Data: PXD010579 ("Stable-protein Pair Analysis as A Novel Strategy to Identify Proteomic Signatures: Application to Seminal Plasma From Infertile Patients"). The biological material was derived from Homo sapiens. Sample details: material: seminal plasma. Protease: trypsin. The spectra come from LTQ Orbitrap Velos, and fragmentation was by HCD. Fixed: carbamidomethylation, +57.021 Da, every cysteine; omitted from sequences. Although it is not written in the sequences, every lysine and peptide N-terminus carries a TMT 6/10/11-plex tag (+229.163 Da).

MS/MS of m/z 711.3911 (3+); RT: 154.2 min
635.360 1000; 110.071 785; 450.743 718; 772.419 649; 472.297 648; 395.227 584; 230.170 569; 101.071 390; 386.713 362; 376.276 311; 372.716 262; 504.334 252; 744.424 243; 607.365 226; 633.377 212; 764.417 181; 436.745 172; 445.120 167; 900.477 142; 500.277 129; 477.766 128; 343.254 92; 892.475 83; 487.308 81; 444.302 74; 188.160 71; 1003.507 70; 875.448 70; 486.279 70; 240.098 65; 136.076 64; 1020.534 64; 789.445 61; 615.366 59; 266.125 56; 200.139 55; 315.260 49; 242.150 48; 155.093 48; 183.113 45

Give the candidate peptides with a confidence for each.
{"LEYHQVIQQMEQK": "secure"}

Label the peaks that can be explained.
101.07 imm Q
110.07 imm H
136.08 imm Y
230.17 whole tag
242.15 internal-IQ
266.13 internal-HQ
315.26 a1
343.25 b1
376.28 y1
386.71 b4^2+
444.30 a2
450.74 b5^2+
472.30 b2
487.31 y2-NH3
500.28 b6^2+
504.33 y2
607.37 a3
615.37 y3-H2O
633.38 y3
635.36 b3
744.42 a4
764.42 y4
772.42 b4
875.45 y5-NH3
892.48 y5
900.48 b5
1003.51 y6-NH3
1020.53 y6

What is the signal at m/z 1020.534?
m/z 1020.534 is y6: the last 6 residues (QQMEQK), charge 1+.

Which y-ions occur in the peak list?
y1, y2, y3, y4, y5 and y6.

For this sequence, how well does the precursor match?
Calculation gives m/z 711.3907, hence an error of +0.6 ppm.

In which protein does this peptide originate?
Nucleobindin-2 (NUCB2, P80303), residues 387 to 399.